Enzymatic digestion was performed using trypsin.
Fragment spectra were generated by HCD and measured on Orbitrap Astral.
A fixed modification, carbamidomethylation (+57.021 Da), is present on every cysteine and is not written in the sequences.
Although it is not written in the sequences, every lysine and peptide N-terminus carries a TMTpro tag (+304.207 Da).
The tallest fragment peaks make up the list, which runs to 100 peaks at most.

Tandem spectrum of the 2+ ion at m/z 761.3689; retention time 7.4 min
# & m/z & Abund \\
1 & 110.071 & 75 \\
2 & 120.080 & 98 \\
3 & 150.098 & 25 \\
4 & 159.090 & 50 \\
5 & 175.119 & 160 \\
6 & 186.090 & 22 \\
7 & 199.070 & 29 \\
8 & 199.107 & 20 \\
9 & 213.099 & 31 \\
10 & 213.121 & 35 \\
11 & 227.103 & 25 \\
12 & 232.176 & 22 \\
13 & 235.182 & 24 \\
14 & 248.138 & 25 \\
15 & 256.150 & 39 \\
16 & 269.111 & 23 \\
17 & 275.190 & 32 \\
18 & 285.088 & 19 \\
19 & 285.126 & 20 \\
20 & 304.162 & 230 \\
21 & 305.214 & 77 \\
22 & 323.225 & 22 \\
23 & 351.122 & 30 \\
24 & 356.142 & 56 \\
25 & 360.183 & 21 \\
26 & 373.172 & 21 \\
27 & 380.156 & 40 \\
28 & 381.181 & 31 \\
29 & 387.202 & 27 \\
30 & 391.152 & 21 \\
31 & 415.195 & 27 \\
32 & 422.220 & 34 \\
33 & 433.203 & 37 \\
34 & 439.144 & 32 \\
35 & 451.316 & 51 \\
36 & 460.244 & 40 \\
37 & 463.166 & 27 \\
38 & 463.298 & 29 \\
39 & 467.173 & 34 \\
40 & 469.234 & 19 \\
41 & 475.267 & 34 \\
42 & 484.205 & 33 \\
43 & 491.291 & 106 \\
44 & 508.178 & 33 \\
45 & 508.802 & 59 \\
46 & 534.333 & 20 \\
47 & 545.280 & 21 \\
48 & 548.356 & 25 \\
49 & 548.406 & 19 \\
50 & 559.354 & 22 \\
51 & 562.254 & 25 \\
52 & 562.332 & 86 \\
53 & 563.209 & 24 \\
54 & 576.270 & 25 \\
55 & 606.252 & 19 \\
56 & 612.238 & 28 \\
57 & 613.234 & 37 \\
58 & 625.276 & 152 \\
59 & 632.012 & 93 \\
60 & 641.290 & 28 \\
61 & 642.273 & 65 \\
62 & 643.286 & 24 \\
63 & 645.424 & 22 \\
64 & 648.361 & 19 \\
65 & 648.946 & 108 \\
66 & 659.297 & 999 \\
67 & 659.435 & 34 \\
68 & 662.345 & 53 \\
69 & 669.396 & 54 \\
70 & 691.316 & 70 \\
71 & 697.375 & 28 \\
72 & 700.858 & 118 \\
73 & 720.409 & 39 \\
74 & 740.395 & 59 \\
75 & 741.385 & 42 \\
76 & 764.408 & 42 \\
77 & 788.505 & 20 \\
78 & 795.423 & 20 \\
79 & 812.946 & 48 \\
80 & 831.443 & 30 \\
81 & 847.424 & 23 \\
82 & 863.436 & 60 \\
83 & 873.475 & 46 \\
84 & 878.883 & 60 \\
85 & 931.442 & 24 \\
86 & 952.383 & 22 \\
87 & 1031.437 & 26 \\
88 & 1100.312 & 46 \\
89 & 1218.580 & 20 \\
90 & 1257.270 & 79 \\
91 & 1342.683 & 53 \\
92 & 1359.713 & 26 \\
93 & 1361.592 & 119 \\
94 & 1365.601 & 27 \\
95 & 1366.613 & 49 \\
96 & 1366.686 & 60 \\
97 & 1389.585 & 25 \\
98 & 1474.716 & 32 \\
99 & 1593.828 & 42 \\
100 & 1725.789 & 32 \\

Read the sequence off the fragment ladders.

Precursor neutral mass is 1520.723 Da (m/z 761.3689, charge state 2+).

y ladder, starting at 19.018 for water plus a proton, read from the C-terminus:
y1 175.119: +156.101 = R
y2 304.162: +129.043 = E
y3 433.203: +129.041 = E
y4 562.254: +129.051 = E
y5 659.297: +97.043 = P
y ion 1031.437: +372.140 = possibly W + W
Between the last y ion and the whole peptide (MH+): 490.29 = W with the terminal +304.21

The b series is read from the N-terminus and starts from a proton (1.007):
b1 491.291: +490.284 = W with the terminal +304.21
b2 562.332: +71.041 = A
b4 863.436: +301.104 = maybe D + W; order not shown
b ion 1218.580: +355.144 = an unresolved gap
Remainder from the last b ion to MH+ minus water: 285.14 = maybe E + R, or V + W; order not shown

The steps fix WA[gap 301.104]PEEER, where a mass stands for residues that they leave open.

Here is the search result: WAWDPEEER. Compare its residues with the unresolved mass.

- WD: calculated 301.106, observed 301.104
Peptide mass: 1520.722 Da (calculated).

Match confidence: firm, 99%
Matched peaks:
* 159.090 = imm W
* 175.119 = y1
* 304.162 = y2
* 305.214 = tag ion
* 415.195 = y3-H2O
* 433.203 = y3
* 463.298 = a1
* 491.291 = b1
* 534.333 = a2
* 562.254 = y4
* 562.332 = b2
* 641.290 = y5-H2O
* 642.273 = y5-NH3
* 659.297 = y5
* 720.409 = a3
* 863.436 = b4
* 1031.437 = y8
* 1218.580 = b7